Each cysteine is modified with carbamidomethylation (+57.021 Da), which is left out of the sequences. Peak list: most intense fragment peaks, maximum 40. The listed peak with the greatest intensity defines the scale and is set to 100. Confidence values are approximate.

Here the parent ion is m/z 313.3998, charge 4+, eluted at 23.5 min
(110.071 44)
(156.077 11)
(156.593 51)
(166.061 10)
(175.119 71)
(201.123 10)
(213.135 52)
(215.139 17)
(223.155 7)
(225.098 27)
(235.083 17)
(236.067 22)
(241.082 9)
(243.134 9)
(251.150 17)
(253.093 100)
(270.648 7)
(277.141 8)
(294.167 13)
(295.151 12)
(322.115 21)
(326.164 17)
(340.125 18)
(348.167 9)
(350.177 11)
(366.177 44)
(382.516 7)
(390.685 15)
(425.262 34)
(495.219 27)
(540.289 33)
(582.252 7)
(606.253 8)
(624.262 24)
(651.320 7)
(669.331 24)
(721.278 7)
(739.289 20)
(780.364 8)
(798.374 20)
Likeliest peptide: SDHLEEDIHR - 99%
Formula: C51H79N17O20 | Mass error: +1.1 ppm | Bond coverage: 8 of 9 | Protein: Neurofilament medium polypeptide (NEFM, P07197) | Protein positions: 175-184 | Organism: Homo sapiens | Neutral mass: 1249.570 Da | Order not fixed by the main ion series: S1-D2
Peak assignments:
ion	m/z
imm. H	110.071
y2++	156.593
y1	175.119
y3++	213.135
internal LE-CO	215.139
internal HL-CO	223.155
internal DH-CO	225.098
internal LE	243.134
internal HL	251.150
internal DH	253.093
y4++	270.648
y2-H2O	294.167
y2-NH3	295.151
b3-H2O	322.115
y5-H2O++	326.164
b3	340.125
y8+++	350.177
internal DHL	366.177
y6-H2O++	390.685
y3	425.262
internal DHLE	495.219
y4	540.289
b5	582.252
y5-H2O	651.320
y5	669.331
y6-H2O	780.364
y6	798.374

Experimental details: Species of origin: Homo sapiens. Experimental condition: clinical group: histologically normal; time: adult; material: spinal cord; extract: basic reversed-phase peptide fractionation; method: basic reversed-phase fractionation, LTQ Orbitrap Elite; fraction: 16. Spectra were acquired by HCD fragmentation.